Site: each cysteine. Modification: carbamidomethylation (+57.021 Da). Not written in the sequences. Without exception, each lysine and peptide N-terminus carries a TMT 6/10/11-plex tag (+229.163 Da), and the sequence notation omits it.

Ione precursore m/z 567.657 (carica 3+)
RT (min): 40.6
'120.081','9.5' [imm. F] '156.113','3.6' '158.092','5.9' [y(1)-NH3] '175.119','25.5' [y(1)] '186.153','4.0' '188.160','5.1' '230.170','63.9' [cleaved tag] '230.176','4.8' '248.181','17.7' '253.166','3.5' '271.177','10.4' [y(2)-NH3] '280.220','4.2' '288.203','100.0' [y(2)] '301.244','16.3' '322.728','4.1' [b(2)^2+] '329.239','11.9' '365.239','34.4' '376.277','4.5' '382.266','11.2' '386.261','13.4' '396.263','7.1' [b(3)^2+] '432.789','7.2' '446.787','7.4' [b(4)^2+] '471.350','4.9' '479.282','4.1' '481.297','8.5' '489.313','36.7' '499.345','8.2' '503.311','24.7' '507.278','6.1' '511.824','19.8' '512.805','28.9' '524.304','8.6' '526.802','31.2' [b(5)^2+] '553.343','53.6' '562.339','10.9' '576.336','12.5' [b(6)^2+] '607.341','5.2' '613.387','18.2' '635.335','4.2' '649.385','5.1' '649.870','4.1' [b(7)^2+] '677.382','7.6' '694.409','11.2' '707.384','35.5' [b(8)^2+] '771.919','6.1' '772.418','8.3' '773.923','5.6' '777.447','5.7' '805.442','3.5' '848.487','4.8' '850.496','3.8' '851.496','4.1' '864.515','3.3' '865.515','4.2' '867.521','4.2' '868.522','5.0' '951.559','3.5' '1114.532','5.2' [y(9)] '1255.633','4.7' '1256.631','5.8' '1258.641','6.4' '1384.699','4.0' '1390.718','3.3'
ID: KGFTCVFDLR, almost certain, 99%
Modifications: only the fixed ones
Molecular formula: C72[13C]8H127N17[15N]2O19S
Calculated mass: 1699.9485 Da
Backbone bonds with an ion: 9 of 9
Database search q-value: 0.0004
Organism: Rattus norvegicus
Observed mass: 1699.949 Da
Residues whose order the peaks leave open: none

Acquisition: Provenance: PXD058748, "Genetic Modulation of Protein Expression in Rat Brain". The biological source of the sample is Rattus norvegicus. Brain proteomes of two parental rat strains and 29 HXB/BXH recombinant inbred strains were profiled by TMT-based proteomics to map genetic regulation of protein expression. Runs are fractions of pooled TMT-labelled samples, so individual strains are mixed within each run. Experimental condition: material: whole brain. Enzyme used for proteolysis: trypsin. Instrument: Orbitrap Fusion; fragmentation: HCD.